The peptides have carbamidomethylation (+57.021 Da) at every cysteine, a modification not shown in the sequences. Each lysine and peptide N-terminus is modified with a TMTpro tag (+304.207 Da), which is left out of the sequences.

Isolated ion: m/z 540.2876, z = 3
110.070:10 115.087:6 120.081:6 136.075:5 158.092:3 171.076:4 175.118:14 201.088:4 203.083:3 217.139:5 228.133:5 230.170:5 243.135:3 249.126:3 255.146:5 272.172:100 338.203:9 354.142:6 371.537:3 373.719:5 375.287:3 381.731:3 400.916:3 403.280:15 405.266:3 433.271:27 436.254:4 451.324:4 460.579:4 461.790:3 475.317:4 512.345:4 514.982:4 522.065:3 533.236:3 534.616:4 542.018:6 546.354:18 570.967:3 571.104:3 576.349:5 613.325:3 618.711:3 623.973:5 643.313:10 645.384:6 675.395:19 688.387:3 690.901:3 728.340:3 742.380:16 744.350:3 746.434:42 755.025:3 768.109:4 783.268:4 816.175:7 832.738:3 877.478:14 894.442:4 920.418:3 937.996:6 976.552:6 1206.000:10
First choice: QLEAMVQQDPR
Conf.: firm
Theoretical neutral mass: 1617.8469 Da
Error: -3.7 ppm
Intensity explained: 58%
Backbone bonds with an ion: 8 of 10
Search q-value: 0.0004
Explained peaks:
* 158.092 = y1-NH3
* 175.118 = y1
* 201.088 = internal EA
* 203.083 = internal AM
* 228.133 = internal VQ
* 243.135 = internal LE
* 249.126 = y4-H2O^2+
* 255.146 = y2-NH3
* 272.172 = y2
* 433.271 = b1
* 534.616 = prec-NH3^3+
* 546.354 = b2
* 643.313 = y5
* 675.395 = b3
* 742.380 = y6
* 746.434 = b4
* 877.478 = b5
* 976.552 = b6

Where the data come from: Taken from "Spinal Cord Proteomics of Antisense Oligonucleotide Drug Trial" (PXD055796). Source species: Homo sapiens. Recorded for this sample: run type: fraction series; material: spinal cord tissue; extract: high-pH reversed-phase peptide fraction; fraction: 62. Digestion of the proteins employed trypsin. Setup: Orbitrap Astral, HCD.